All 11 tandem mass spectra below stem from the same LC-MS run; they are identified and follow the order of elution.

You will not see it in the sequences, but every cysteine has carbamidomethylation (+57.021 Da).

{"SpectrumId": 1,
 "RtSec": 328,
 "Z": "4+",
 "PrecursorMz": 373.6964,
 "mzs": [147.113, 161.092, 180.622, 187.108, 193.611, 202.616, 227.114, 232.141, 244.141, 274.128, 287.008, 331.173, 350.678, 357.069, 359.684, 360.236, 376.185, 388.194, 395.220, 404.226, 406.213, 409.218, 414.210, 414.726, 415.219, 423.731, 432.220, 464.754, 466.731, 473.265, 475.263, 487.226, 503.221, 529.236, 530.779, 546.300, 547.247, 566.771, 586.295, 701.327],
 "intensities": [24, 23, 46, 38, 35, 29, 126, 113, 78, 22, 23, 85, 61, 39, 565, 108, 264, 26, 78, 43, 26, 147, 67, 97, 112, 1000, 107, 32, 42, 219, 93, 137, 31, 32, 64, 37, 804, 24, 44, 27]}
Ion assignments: {"147.11": "y1", "180.62": "y3²⁺", "227.11": "b2-NH3", "244.14": "b2", "274.13": "b5²⁺", "331.17": "b3", "360.24": "y3", "395.22": "y7²⁺", "404.23": "a4", "414.21": "b4-H2O", "414.73": "y8-H2O²⁺", "415.22": "y8-NH3²⁺", "423.73": "y8²⁺", "432.22": "b4", "464.75": "y9-NH3²⁺", "473.27": "y9²⁺", "475.26": "y4", "529.24": "b5-H2O", "530.78": "y10²⁺", "546.30": "y5", "547.25": "b5", "566.77": "b11²⁺"}
Leading candidate: SRSTDVGSRADGRK, probability 99%
Error: +1.0 ppm | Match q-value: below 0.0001 | Order not fixed by the main ion series: S1-R2, S8-R9, G12-R13

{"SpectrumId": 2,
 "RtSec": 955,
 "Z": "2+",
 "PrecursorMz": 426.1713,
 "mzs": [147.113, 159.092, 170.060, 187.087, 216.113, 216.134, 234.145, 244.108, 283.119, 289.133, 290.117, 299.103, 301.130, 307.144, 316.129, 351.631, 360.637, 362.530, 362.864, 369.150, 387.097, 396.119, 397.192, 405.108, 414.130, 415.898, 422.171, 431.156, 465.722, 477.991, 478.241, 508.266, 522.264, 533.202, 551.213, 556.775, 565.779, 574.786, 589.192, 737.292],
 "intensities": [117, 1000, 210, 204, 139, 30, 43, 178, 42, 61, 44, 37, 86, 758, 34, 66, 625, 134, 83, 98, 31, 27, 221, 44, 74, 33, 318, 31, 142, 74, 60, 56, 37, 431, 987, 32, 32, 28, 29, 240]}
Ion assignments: {"147.11": "y1", "159.09": "imm. W", "216.11": "internal-GW-CO", "244.11": "internal-GW", "283.12": "b3-H2O", "289.13": "y2-H2O", "290.12": "y2-NH3", "301.13": "b3", "307.14": "y2", "316.13": "internal-WE", "360.64": "y5-NH3²⁺", "369.15": "y5²⁺", "387.10": "internal-EDC-H2O", "405.11": "internal-EDC", "422.17": "y3", "431.16": "internal-WED", "533.20": "y4-H2O", "551.21": "y4", "737.29": "y5"}
Leading candidate: GGWEDCK, probability 99%
Error: +0.1 ppm | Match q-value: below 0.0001 | Order not fixed by the main ion series: none

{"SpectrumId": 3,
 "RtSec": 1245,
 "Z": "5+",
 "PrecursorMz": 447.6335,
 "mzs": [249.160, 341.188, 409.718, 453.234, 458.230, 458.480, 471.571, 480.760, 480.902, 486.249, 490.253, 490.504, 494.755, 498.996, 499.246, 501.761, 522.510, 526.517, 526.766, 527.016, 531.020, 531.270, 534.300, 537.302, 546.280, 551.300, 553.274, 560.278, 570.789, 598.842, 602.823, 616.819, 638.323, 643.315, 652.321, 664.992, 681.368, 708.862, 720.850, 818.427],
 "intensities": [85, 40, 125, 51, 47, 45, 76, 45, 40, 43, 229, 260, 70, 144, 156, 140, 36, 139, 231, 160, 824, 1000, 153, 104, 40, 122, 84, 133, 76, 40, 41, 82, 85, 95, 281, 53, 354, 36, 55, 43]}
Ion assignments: {"249.16": "a2", "341.19": "y6²⁺", "409.72": "y7²⁺", "453.23": "y8²⁺", "501.76": "b9²⁺", "534.30": "y5", "551.30": "b10²⁺", "616.82": "b11²⁺", "681.37": "y6", "708.86": "b13²⁺", "818.43": "y7"}
Leading candidate: IYGGRQRNGVMPSHFSRGSK, probability 90%
Error: +1.1 ppm | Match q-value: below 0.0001 | Order not fixed by the main ion series: I1-G9, S16-K20

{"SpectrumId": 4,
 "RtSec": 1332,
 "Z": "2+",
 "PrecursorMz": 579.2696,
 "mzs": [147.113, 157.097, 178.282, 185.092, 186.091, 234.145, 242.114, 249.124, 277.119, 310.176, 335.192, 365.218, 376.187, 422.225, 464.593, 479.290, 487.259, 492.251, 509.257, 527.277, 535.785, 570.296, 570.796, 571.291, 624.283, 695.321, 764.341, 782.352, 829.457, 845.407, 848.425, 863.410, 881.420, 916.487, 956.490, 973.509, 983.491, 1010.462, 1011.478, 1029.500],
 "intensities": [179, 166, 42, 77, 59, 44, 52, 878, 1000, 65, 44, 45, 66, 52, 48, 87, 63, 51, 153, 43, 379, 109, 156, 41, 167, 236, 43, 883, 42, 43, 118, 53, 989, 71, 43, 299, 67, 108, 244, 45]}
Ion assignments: {"147.11": "y1", "234.15": "y2", "249.12": "a2", "277.12": "b2", "335.19": "y3", "376.19": "b3", "422.23": "y4", "509.26": "y5", "624.28": "y6", "695.32": "y7", "764.34": "y8-H2O", "782.35": "y8", "863.41": "y9-H2O", "881.42": "y9", "1010.46": "y10"}
Leading candidate: FEVSADSSTSK, probability 99%
Error: -0.1 ppm | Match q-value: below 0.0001 | Order not fixed by the main ion series: none
Further peaks fit a co-eluting peptide: SPGSLRYSYK, 2+, precursor 579.30. Ions: b2 185.09, b3 242.11, y2 310.18, y6 829.46, b8 848.43, y7 916.49, y8 973.51

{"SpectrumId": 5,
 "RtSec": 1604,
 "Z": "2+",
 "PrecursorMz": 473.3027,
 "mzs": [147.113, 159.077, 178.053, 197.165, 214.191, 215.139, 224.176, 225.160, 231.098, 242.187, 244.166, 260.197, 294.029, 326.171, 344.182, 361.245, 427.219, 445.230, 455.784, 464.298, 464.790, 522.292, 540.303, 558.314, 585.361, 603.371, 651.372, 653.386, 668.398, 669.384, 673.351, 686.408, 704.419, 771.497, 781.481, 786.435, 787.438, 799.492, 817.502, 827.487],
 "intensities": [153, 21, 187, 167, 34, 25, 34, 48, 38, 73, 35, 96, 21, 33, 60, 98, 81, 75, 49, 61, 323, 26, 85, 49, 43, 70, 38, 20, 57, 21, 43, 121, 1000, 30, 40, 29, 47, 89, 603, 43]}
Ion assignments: {"147.11": "y1", "214.19": "a2", "215.14": "internal-IT", "224.18": "b2-H2O", "225.16": "b2-NH3", "231.10": "internal-TE", "242.19": "b2", "260.20": "y2", "326.17": "internal-ITE-H2O", "344.18": "internal-ITE", "361.25": "y3", "445.23": "internal-TELT", "464.30": "parent-H2O²⁺", "464.79": "parent-NH3²⁺", "585.36": "b5", "603.37": "y5", "668.40": "b6-H2O", "669.38": "b6-NH3", "686.41": "b6", "704.42": "y6", "771.50": "a7", "781.48": "b7-H2O", "799.49": "b7", "817.50": "y7"}
Leading candidate: KITELTLK, probability 99%
Error: +0.2 ppm | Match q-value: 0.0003 | Order not fixed by the main ion series: E4-L5

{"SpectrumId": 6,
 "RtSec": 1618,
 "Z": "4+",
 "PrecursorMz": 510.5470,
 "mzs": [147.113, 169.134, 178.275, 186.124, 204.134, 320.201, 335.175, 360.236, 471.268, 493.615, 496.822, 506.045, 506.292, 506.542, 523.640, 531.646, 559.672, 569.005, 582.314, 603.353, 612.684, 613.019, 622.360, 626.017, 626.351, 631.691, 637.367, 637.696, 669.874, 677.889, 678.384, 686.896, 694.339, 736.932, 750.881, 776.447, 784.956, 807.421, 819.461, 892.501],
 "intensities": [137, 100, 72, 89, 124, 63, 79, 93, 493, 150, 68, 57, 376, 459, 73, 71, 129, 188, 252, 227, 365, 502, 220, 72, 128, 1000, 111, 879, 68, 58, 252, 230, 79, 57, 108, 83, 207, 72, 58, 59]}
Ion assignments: {"147.11": "y1", "186.12": "y2-H2O", "204.13": "y2", "335.18": "y3", "471.27": "b4", "493.62": "b13³⁺", "506.05": "parent-H2O⁴⁺", "506.29": "parent-NH3⁴⁺", "506.54": "parent-NH3⁴⁺ M+1", "523.64": "y14³⁺", "569.01": "b15³⁺", "612.68": "b16³⁺", "613.02": "b16³⁺ M+1", "631.69": "b17³⁺", "677.89": "y12-H2O²⁺", "678.38": "y12-NH3²⁺", "686.90": "y12²⁺", "776.45": "y14-NH3²⁺", "784.96": "y14²⁺", "892.50": "y16²⁺"}
Leading candidate: RVSQPVQLRSGNRIIMGK, probability 90%
Error: +0.3 ppm | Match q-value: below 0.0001 | Order not fixed by the main ion series: R1-V2, S3-Q4, P5-V6, Q7-R13

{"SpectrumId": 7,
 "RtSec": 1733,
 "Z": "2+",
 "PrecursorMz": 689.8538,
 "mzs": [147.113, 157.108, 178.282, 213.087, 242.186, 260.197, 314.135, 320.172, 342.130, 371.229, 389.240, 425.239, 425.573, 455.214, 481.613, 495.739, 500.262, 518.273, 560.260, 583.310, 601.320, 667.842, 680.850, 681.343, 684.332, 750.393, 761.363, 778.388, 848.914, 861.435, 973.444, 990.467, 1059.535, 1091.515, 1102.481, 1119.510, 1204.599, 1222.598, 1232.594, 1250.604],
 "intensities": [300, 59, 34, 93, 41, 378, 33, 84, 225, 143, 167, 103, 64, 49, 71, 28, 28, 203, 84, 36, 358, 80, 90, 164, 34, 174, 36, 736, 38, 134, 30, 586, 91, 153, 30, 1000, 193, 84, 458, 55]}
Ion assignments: {"147.11": "y1", "213.09": "internal-PD", "242.19": "y2-H2O", "260.20": "y2", "320.17": "b2", "342.13": "internal-PDE", "371.23": "y3-H2O", "389.24": "y3", "455.21": "internal-PDEL", "495.74": "b8²⁺", "500.26": "b4-H2O", "518.27": "b4", "560.26": "b9²⁺", "583.31": "y5-H2O", "601.32": "y5", "680.85": "parent-H2O²⁺", "681.34": "parent-NH3²⁺", "750.39": "a6", "761.36": "b6-NH3", "778.39": "b6", "861.44": "y7", "973.44": "b8-NH3", "990.47": "b8", "1059.54": "y9", "1091.52": "a9", "1102.48": "b9-NH3", "1119.51": "b9", "1204.60": "y10-H2O", "1222.60": "y10", "1232.59": "b10"}
Leading candidate: RYPTPYPDELK, probability 99%
Error: +0.1 ppm | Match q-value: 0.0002 | Order not fixed by the main ion series: P3-T4, P5-Y6, P7-D8

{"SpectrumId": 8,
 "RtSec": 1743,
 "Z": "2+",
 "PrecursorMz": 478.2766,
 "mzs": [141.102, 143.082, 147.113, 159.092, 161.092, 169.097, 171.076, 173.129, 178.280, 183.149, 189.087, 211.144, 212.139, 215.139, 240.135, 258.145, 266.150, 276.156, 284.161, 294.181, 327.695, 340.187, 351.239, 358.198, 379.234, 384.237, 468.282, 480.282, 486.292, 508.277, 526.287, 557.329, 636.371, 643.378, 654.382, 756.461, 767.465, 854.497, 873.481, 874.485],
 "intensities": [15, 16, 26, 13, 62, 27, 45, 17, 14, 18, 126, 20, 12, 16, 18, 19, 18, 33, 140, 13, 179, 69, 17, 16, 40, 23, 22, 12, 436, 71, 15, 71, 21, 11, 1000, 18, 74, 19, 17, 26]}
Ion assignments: {"141.10": "internal-PA-CO", "147.11": "y1", "161.09": "a2", "169.10": "internal-PA", "171.08": "b2-H2O", "183.15": "internal-IP-CO", "189.09": "b2", "211.14": "internal-IP", "258.15": "y2-H2O", "266.15": "internal-PAP", "276.16": "y2", "284.16": "b3-H2O", "327.70": "y6²⁺", "340.19": "internal-PLE", "379.23": "internal-IPAP", "384.24": "y7²⁺", "468.28": "y4-H2O", "486.29": "y4", "508.28": "internal-PAPLE", "557.33": "y5", "636.37": "y6-H2O", "654.38": "y6", "767.47": "y7", "854.50": "y8"}
Leading candidate: TSIPAPLEK, probability 99%
Error: +0.1 ppm | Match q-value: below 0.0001 | Order not fixed by the main ion series: P6-L7

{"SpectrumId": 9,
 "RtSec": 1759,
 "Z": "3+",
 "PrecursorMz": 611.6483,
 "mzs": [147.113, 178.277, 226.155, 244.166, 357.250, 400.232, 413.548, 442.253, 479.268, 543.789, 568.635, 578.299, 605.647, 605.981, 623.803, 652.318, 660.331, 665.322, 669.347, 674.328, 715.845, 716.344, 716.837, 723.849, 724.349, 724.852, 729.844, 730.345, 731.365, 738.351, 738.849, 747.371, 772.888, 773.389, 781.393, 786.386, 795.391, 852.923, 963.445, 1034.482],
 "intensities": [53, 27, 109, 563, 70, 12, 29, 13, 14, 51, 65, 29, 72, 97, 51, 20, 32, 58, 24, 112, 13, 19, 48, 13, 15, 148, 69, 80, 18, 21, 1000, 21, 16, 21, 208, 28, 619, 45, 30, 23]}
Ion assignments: {"147.11": "y1", "226.16": "y2-H2O", "244.17": "y2", "357.25": "y3", "400.23": "b6²⁺", "442.25": "b3", "479.27": "b8²⁺", "543.79": "b9²⁺", "568.64": "y14³⁺", "605.65": "parent-H2O³⁺", "605.98": "parent-H2O³⁺ M+1", "623.80": "b10²⁺", "665.32": "b11-H2O²⁺", "669.35": "b5-NH3", "674.33": "b11²⁺", "729.84": "b12-H2O²⁺", "730.35": "y6-NH3", "738.85": "b12²⁺", "747.37": "y6", "786.39": "b13-H2O²⁺", "795.39": "b13²⁺", "963.45": "y8", "1034.48": "y9"}
Leading candidate: ERRPFLASECTELPK, probability 99%
Error: -1.1 ppm | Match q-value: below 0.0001 | Order not fixed by the main ion series: P4-L6

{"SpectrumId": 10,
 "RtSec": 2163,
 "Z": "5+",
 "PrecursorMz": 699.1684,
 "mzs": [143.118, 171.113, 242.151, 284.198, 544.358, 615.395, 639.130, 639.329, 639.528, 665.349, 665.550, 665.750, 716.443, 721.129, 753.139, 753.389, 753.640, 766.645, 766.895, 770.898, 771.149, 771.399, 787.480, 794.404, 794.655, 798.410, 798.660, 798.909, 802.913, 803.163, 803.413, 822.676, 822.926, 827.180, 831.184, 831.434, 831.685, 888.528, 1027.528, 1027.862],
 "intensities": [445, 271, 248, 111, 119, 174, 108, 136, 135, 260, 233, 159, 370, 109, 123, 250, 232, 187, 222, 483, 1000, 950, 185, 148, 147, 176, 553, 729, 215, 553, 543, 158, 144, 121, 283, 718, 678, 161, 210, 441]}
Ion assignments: {"143.12": "a2", "171.11": "b2", "284.20": "b3", "544.36": "y4", "615.40": "y5", "716.44": "y6", "787.48": "y7", "888.53": "y8", "1027.53": "y26³⁺", "1027.86": "y26³⁺ M+1"}
Leading candidate: AVLQAEVQHLRQDNMRLQEESQTATAQLRK, probability 90%
Error: -0.2 ppm | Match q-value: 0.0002 | Order not fixed by the main ion series: A1-V2, A5-Q22, Q27-K30

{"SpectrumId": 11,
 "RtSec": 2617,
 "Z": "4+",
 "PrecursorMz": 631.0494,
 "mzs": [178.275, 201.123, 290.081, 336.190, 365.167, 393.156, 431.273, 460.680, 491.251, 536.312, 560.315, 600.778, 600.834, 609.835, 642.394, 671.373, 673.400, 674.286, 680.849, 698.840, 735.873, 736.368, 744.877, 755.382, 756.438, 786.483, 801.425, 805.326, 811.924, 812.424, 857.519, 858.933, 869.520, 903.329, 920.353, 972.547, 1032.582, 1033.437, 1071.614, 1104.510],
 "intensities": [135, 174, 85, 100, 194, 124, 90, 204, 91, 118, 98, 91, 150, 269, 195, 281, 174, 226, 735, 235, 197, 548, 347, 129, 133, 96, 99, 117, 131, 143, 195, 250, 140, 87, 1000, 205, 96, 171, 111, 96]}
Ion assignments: {"290.08": "internal-CE", "431.27": "y3", "460.68": "b8²⁺", "536.31": "y9²⁺", "560.32": "y4", "600.83": "y10²⁺", "673.40": "y5", "674.29": "b6", "680.85": "y11²⁺", "735.87": "y12-H2O²⁺", "736.37": "y12-NH3²⁺", "744.88": "y12²⁺", "786.48": "y6", "801.43": "y13²⁺", "805.33": "b7", "857.52": "y7", "858.93": "y14²⁺", "903.33": "b8-NH3", "920.35": "b8", "972.55": "y8", "1033.44": "b9", "1071.61": "y9"}
Leading candidate: SNDRNSMDIQCEVDALLERQK, probability 99%
Error: -0.5 ppm | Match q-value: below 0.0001 | Order not fixed by the main ion series: S1-S6, R19-K21

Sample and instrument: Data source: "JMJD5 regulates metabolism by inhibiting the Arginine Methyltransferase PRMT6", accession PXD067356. Species in the dataset: Homo sapiens and Mus musculus. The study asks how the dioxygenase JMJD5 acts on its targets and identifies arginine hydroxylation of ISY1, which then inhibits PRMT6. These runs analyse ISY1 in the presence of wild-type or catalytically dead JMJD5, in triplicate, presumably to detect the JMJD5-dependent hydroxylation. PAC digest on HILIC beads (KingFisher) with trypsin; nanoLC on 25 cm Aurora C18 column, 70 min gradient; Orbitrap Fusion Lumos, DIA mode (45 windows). Conditions of this sample: genotype: JMJD5 catalytically dead mutant. The digestion used trypsin. Setup: Orbitrap Fusion Lumos, HCD.